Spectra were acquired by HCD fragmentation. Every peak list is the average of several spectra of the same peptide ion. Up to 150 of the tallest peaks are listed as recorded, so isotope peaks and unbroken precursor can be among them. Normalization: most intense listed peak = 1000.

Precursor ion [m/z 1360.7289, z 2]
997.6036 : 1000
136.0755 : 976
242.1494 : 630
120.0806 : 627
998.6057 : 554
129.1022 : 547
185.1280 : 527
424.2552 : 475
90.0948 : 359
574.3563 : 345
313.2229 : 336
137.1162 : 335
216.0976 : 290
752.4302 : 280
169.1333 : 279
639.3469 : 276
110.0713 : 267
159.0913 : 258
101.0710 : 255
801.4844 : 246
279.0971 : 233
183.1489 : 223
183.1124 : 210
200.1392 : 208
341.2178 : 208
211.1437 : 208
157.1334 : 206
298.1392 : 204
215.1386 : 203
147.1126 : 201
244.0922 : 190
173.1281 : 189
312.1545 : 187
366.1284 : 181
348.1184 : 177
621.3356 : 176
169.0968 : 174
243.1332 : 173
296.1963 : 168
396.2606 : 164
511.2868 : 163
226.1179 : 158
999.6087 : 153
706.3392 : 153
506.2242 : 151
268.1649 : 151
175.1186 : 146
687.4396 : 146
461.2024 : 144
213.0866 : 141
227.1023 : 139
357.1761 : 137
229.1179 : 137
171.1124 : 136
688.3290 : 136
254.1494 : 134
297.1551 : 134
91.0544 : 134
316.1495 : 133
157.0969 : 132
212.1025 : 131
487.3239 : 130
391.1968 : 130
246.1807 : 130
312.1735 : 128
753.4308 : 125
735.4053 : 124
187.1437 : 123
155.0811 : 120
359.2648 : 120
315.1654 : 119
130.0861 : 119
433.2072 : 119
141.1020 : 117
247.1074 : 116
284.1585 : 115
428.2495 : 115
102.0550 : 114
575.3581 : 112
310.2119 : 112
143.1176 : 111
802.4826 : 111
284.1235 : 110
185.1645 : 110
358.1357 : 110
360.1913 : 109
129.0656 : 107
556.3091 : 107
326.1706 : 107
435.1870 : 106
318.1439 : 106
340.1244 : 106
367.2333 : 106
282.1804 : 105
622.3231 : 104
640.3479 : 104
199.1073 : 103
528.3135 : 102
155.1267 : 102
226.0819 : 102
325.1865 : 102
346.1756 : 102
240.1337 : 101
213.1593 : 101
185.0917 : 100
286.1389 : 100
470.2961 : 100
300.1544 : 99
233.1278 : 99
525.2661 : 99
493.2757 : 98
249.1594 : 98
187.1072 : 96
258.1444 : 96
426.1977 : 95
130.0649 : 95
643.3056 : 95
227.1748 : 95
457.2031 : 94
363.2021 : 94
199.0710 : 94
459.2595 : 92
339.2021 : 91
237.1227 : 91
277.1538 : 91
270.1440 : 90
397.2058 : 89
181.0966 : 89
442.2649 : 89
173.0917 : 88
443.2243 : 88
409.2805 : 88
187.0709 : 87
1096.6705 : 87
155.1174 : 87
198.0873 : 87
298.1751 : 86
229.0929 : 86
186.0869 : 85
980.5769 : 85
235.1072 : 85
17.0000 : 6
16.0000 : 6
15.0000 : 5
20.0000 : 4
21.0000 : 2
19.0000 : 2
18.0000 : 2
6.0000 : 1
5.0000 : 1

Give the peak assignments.
y1 +K: 147.1126
y2 +V: 246.1807
y3 +L: 359.2648
y4 +Q: 487.3239
y5 +S: 574.3563
y6 +L: 687.4396
y7 +N: 801.4844
y9 +PV: 997.6036
y10 +V: 1096.6705
b2 +IA: 185.1280
b3 +G: 242.1494
b4 +V: 341.2178
b7 +YDS: 706.3392
y1-18: 129.1022
y1-17: 130.0861
y4-17: 470.2961
y9-17: 980.5769
b7-18: 688.3290
a2: 157.1334
a4: 313.2229
int. VPV: 296.1963
int. NLS-18: 297.1551
int. DSL-18: 298.1392
int. NLS: 315.1654
int. DSL: 316.1495
int. ENN-18: 340.1244
int. YDS-18: 348.1184
int. IEN: 357.1761
int. ENN: 358.1357
int. YDS: 366.1284
int. AGVY: 391.1968
int. PVNL: 424.2552
int. SQLV: 428.2495
int. GVYD: 435.1870
int. LSQL: 442.2649
int. NLSQ: 443.2243
int. ENNV: 457.2031
int. PVNLS: 511.2868
int. PVNLSQ: 639.3469
imm Q: 101.0710
imm E: 102.0550
imm Y: 136.0755
y5 13C: 575.3581
int. PVNLSQ 13C: 640.3479
y7 13C: 802.4826
y9 13C: 998.6057
y9 13C2: 999.6087

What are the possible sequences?
IAGVYDSLYTAIENNVPVNLSQLVK
Probability: 99%